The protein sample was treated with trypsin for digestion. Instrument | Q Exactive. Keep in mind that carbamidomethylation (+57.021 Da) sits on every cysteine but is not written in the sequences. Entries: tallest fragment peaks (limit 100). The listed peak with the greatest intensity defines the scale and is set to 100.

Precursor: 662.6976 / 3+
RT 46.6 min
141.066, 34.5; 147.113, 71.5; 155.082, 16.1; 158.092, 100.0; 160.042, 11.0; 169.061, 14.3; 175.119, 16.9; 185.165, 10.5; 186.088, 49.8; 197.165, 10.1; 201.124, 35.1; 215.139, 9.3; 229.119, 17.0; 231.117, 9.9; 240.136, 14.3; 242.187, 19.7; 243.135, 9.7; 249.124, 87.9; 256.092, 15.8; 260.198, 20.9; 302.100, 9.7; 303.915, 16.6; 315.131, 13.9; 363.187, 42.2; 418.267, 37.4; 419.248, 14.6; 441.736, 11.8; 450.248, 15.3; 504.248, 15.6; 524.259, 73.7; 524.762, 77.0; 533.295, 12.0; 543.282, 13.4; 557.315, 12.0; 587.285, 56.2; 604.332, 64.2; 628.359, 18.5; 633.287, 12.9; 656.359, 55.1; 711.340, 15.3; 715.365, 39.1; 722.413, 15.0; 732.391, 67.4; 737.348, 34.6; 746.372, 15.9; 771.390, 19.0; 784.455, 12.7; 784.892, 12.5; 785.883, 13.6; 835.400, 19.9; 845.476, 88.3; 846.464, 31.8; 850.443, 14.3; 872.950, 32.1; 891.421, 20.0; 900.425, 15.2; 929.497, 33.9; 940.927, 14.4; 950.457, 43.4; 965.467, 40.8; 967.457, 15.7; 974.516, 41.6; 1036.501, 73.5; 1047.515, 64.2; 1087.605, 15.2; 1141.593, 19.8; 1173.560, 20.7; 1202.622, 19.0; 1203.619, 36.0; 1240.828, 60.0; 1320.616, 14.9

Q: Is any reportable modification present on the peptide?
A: No modification to report.

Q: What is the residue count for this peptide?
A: 18 residues in total.

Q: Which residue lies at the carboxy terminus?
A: The residue is lysine (K).

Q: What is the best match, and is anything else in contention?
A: KLEGDLKDLELQADSAIK
Estimated confidence: near certain, 99%

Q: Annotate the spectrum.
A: 147.113 (y(1)) | 201.124 (y(4)-NH3 2+) | 242.187 (b(2)) | 260.198 (y(2)) | 302.100 (internal EGD) | 315.131 (internal QAD) | 418.267 (y(4)) | 441.736 (b(8)-NH3 2+) | 450.248 (b(8) 2+) | 533.295 (y(5)) | 543.282 (b(5)) | 604.332 (y(6)) | 656.359 (b(6)) | 715.365 (y(7)-NH3) | 722.413 (y(13) 2+) | 732.391 (y(7)) | 784.455 (b(7)) | 845.476 (y(8)) | 872.950 (y(16) 2+) | 929.497 (y(17) 2+) | 974.516 (y(9)) | 1087.605 (y(10)) | 1202.622 (y(11))

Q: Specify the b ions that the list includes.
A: b2, b5, b6, b7 and b8.

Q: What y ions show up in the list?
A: y1, y2, y4, y5, y6, y7, y8, y9, y10, y11, y13, y16 and y17.

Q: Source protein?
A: Myosin-11 (MYH11, P35749), residues 1621 to 1638.

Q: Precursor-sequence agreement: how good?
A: The m/z calculates to 662.6966, so the error is +1.5 ppm.